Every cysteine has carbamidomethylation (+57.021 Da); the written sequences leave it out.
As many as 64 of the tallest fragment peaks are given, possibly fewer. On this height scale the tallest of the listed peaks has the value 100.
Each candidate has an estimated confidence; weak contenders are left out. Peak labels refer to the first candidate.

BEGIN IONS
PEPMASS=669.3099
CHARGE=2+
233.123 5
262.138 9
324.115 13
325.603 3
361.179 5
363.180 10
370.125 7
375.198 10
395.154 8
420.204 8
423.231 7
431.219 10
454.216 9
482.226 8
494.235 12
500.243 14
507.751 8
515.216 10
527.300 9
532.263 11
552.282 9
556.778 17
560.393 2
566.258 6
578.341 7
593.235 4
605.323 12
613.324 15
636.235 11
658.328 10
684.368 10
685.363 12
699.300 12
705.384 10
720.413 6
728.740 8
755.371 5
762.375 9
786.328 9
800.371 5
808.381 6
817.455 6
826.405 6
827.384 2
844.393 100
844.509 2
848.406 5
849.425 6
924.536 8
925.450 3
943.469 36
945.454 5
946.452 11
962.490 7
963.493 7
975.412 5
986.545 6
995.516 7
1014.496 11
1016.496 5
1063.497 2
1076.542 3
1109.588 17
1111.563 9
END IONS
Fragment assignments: {"y(2)": 262.138, "y(3)": 363.180, "y(4)": 500.243, "y(5)": 613.324, "y(6)": 684.368, "y(7)": 844.393, "y(8)": 943.469, "y(9)": 1014.496, "y(9)^2": 507.751, "y(10)": 1111.563, "b(3)": 324.115, "b(4)": 395.154, "b(9)": 975.412, "y(4)-H2O": 482.226, "y(7)-NH3": 827.384, "y(8)-H2O": 925.450, "b(6)-H2O": 636.235, "internal-ALHT": 423.231}
Possible sequences:
1) (pyro)-QDPAVCALHTDK (99%)
Mods: cyclisation to pyroglutamate on the N-terminus | Precursor error: -2.2 ppm | Cleavages seen: 9 of 11 | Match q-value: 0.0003 | Protein match: Glutathione S-transferase omega-2 (Gsto2, Q8K2Q2) | Taxon: Mus musculus | Measured neutral mass: 1336.605 Da | Order taken from the database: Q1-D2, D11-K12

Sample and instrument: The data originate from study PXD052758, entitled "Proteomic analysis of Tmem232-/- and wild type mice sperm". The sample was obtained from Mus musculus. The sample: material: sperm from caudal epididymis; time: 8 weeks old; multiplexed genotypes: Tmem232 knockout and wild type. enzyme=trypsin. The instrument was timsTOF Pro. These are deconvoluted peaks, so an ion of higher charge, the precursor included, can appear at its 1+ m/z.